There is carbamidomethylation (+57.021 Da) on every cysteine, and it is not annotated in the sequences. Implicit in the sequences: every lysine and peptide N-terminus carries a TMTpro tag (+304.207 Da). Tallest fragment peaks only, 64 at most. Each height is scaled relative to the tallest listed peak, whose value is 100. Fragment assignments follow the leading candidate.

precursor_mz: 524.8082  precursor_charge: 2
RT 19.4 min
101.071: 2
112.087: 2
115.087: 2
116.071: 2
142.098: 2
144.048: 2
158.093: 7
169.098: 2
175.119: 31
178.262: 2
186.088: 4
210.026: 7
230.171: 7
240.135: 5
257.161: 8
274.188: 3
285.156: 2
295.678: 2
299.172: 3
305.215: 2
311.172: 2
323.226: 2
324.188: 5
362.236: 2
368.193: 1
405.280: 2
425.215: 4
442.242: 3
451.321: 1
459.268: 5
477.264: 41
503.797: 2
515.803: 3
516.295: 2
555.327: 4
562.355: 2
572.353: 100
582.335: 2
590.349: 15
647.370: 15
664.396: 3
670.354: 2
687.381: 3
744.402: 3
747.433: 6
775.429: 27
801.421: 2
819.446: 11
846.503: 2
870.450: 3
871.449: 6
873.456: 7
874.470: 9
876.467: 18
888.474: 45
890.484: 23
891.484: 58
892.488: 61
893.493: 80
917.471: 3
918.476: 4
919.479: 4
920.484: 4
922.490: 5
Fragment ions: 101.071 (imm(Q)); 112.087 (imm(R-NH3)); 158.093 (y1-NH3); 175.119 (y1); 257.161 (y2-NH3); 274.188 (y2); 285.156 (internal GQV); 299.172 (internal IGQ); 305.215 (tag ion); 362.236 (b1); 442.242 (y4-NH3); 459.268 (y4); 477.264 (b2); 515.803 (parent-H2O++); 516.295 (parent-NH3++); 555.327 (y5-NH3); 562.355 (a3); 572.353 (y5); 590.349 (b3); 647.370 (b4); 670.354 (y6-NH3); 687.381 (y6); 747.433 (a5); 775.429 (b5)
Possible identities: {"GDIGQVR": 0.98}
Mods: only the fixed ones
Monoisotopic mass: 1047.5997 Da
Precursor mass error: +2.0 ppm
Cleavages seen: 6 of 6
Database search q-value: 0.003
Source protein: Leucine-rich PPR motif-containing protein, mitochondrial (Lrpprc, Q6PB66)
Residues: 280-286
Species: Mus musculus
Precursor neutral mass: 1047.602 Da
Residues the ladder does not order: none

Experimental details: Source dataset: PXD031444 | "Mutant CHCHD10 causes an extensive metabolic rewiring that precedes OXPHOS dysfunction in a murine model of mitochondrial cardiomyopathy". Sample species: Mus musculus. Experimental condition: material: heart. The enzyme used for digestion was trypsin. Peptides were fragmented with HCD and the spectra were recorded on Orbitrap Fusion Lumos.